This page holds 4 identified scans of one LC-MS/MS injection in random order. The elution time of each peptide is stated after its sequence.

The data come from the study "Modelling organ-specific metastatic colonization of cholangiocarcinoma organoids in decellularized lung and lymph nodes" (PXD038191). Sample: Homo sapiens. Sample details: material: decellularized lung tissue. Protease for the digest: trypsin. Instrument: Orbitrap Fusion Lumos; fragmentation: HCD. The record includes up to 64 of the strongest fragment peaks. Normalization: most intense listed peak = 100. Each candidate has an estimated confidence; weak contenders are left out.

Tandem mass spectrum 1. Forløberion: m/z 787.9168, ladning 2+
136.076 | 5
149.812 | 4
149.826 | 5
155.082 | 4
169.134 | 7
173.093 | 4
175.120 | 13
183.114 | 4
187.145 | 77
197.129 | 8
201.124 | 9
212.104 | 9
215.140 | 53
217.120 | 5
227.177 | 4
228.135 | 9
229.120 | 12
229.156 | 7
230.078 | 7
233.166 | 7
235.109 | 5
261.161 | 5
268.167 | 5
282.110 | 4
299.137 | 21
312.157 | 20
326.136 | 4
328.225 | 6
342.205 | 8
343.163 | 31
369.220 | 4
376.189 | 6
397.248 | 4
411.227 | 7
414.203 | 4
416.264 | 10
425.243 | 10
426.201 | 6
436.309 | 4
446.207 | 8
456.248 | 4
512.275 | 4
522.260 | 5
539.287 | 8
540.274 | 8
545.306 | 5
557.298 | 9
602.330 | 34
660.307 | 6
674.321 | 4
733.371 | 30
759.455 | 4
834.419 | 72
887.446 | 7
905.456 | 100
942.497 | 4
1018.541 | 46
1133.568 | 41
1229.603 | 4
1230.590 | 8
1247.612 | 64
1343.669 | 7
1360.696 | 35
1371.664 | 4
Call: TLLNDLATMGEQLR
Probability correct: 99%
Peak identities:
y8 905.456
a2 187.145
y7 834.419
y11 1247.612
b2 215.140
y9 1018.541
y10 1133.568
y12 1360.696
y5 602.330
internal LND 343.163
y6 733.371
y1 175.120
internal DL 229.120
b4-NH3 425.243
y3 416.264
internal DL-CO 201.124
internal LN 228.135
b5 557.298
b5-H2O 539.287
b2-H2O 197.129
b5-NH3 540.274
y11-NH3 1230.590
internal ND 230.078
y12-NH3 1343.669
y8-H2O 887.446
b3 328.225
y4 545.306
y11-H2O 1229.603
internal LL 227.177
internal LLND 456.248
internal NDLA 414.203
internal AT-H2O 155.082
internal AT 173.093
tR = 105.2 min

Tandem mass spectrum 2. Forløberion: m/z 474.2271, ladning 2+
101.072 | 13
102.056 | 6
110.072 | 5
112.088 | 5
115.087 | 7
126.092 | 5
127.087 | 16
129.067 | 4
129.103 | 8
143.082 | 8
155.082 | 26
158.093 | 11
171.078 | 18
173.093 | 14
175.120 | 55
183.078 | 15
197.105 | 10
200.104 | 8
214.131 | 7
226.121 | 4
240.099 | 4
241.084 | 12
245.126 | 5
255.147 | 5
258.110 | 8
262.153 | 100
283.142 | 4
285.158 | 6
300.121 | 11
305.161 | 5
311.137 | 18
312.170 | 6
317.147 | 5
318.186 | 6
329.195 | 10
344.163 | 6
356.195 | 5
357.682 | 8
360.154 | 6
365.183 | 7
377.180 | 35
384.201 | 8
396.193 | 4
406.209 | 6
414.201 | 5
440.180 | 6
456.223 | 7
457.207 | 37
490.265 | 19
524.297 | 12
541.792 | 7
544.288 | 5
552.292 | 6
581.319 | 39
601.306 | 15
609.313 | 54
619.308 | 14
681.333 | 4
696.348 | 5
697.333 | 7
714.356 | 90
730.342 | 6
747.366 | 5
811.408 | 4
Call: EAQELN(deam)SR
Probability correct: 99%
Peak identities:
y2 262.153
y1 175.120
y3 377.180
y4 490.265
b3-H2O 311.137
b2-H2O 183.078
y5 619.308
a2 173.093
imm Q 101.072
y1-NH3 158.093
y6-H2O(2+) 365.183
y6-NH3 730.342
b4-H2O 440.180
y3-NH3 360.154
a1 102.056
y6 747.366
imm R-NH3 112.088
y2-NH3 245.126
tR = 22.4 min

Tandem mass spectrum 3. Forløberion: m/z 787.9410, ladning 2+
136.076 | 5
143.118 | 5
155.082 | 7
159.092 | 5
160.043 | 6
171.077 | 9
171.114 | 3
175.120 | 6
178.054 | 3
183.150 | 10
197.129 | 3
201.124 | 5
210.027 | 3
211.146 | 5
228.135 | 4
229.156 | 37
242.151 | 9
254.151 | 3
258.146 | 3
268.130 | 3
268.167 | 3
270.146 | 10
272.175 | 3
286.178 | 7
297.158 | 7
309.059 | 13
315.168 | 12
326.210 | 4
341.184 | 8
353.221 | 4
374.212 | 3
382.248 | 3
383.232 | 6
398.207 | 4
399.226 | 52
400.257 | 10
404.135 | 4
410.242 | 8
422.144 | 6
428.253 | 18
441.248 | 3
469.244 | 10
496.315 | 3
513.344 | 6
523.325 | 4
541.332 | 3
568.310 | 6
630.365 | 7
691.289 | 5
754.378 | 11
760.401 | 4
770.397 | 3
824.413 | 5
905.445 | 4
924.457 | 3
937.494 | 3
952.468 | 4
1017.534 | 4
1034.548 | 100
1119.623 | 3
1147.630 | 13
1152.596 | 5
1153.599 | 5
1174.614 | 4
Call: SGLGLIPIYWSNVR
Probability correct: 99%
Peak identities:
y8 1034.548
b5 428.253
y9 1147.630
b4 315.168
a5 400.257
b5-H2O 410.242
b4-H2O 297.158
y1 175.120
a6 513.344
imm Y 136.076
y6 824.413
imm W 159.092
b6-H2O 523.325
internal GLG 228.135
b6 541.332
y7 937.494
b3 258.146
internal PIY 374.212
tR = 107.9 min

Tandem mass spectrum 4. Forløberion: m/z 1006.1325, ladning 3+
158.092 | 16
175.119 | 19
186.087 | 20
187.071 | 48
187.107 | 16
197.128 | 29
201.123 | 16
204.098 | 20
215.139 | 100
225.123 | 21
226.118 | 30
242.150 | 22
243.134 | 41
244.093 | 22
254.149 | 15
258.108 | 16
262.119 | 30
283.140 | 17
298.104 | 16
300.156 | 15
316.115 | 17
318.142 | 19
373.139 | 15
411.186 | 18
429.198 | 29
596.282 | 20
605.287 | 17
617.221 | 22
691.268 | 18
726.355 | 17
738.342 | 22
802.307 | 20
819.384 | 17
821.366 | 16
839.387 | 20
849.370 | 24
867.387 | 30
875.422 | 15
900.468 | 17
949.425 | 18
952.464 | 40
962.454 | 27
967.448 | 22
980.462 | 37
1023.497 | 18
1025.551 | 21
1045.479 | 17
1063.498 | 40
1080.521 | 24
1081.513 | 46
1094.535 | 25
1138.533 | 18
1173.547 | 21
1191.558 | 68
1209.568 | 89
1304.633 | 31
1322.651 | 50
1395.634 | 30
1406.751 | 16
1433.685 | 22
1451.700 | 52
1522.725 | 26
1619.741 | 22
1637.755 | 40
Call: EIGEATEHLTQLEADLTDVQDENFNAN
Probability correct: 99%
Peak identities:
a2 215.139
b11 1209.568
b11-H2O 1191.558
b13 1451.700
b12 1322.651
y2-NH3 187.071
b10 1081.513
b2 243.134
b15 1637.755
b10-H2O 1063.498
b9 980.462
b12-H2O 1304.633
b8 867.387
internal NF 262.119
b4 429.198
b9-H2O 962.454
b14 1522.725
b8-H2O 849.370
b13-H2O 1433.685
b15-H2O 1619.741
internal QD 244.093
internal QL 242.150
b2-H2O 225.123
y2-H2O 186.087
a8 839.387
y2 204.098
b11-H2O(2+) 596.282
y3 318.142
b4-H2O 411.186
y6-NH3 691.268
b15(2+) 819.384
internal EAD 316.115
b11(2+) 605.287
b13(2+) 726.355
internal EAD-H2O 298.104
internal GEA 258.108
b3 300.156
tR = 106.6 min